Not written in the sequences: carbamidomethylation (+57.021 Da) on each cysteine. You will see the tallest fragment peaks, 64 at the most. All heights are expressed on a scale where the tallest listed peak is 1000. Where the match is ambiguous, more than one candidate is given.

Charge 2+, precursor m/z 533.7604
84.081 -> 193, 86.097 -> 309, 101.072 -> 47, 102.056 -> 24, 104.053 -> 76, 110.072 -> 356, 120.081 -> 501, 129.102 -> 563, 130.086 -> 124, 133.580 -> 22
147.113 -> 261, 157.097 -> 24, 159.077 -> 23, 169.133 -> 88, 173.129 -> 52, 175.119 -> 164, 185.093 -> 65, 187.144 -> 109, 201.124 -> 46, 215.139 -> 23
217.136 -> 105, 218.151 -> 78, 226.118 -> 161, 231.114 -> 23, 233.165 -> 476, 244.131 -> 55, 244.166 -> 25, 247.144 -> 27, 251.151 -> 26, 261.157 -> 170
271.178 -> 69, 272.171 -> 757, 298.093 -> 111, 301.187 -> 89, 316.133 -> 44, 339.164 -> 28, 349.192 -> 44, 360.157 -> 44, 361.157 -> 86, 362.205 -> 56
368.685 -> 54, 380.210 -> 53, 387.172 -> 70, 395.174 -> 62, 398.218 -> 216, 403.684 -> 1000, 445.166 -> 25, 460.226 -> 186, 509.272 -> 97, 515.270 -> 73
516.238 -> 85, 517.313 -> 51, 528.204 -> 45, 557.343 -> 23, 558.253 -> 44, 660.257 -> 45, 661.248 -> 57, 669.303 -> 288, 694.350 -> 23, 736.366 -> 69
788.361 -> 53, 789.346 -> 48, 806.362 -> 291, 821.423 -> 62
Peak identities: 147.113 y1 +K, 362.205 y3 +TN, 509.272 y4 +F, 669.303 y5 +C, 460.226 y7 2+ +LH, 261.157 b2 +FL, 398.218 b3 +H, 558.253 b4 +C, 806.362 b6 +FT, 403.684 b6 2+, 129.102 y1-H2O, 130.086 y1-NH3, 244.131 y2-NH3, 789.346 y6-NH3, 395.174 y6-NH3 2+, 380.210 b3-H2O, 788.361 b6-H2O, 233.165 a2, 251.151 internal-LH, 445.166 internal-HCF, 84.081 immonium K-NH3, 86.097 immonium L/I, 110.072 immonium H, 120.081 immonium F
Match: FLHCFTNK
Estimated probability: 0.99
Monoisotopic mass: 1065.5066 Da
Precursor mass error: -0.3 ppm
Matched intensity: 64%
Cleavages seen: 7 of 7
Observed mass: 1065.506 Da
Stretches of unproven order: none

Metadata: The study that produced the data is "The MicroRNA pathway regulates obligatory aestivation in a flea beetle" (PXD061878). The sample was prepared from Psylliodes chrysocephalus. Recorded for this sample: material: whole body, adult females (pool of 4). Proteins were subjected to digestion with trypsin. Acquisition details: instrument Q Exactive, fragmentation HCD.